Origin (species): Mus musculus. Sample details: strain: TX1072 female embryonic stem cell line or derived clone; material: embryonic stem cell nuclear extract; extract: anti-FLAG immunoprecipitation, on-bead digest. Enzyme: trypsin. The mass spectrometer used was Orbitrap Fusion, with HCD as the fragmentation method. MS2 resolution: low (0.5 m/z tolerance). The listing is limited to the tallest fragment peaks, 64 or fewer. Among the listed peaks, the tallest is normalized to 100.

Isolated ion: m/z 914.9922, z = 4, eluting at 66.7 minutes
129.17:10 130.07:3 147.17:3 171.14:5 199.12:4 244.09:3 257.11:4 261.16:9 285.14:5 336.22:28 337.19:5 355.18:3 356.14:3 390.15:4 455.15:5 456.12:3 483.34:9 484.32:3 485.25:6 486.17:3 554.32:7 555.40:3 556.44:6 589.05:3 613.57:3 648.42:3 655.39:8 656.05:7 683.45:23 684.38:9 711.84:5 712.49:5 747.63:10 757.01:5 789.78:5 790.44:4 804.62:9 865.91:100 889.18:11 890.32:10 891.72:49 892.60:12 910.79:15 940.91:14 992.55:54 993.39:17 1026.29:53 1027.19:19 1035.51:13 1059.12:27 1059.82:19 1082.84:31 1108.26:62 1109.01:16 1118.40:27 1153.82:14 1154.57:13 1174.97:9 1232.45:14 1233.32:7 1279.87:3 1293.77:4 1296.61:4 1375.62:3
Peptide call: VVHFAEPGAGTKDLALGLVPGDRLVEINGQNVENK - 99%
Monoisotopic mass: 3655.9322 Da | Precursor error: +2.0 ppm | Explained intensity: 65% | Bonds covered: 16 of 34 | From protein: Unconventional myosin-XVIIIa (Myo18a, Q9JMH9) | Location: 253-287 | Measured neutral mass: 3655.940 Da | Residues the ladder does not order: P7-K12, G17-L18, P20-D22, R23-V32
Marked peaks:
y1-H2O 129.17
y1 147.17
a2 171.14
b2 199.12
y2-NH3 244.09
y2 261.16
b3 336.22
y3 390.15
b4 or b10 2+ 483.34
b5 554.32
b13 2+ or a6 655.39
b6 683.45
b6 M+1 684.38
b14 2+ 711.84
b15 2+ 747.63
y13 2+ 757.01
b18 2+ 889.18
y16 2+ 891.72
precursor-H2O 4+ 910.79
y17 2+ or y27 3+ 940.91
y29 3+ 992.55
y19 2+ 1026.29
y30 3+ 1035.51
y31 3+ 1059.12
y20 2+ 1082.84
y32 3+ 1108.26
y21-H2O 2+ 1109.01
y21 2+ 1118.40
y33 3+ 1153.82
y22 2+ 1174.97
y23 2+ 1232.45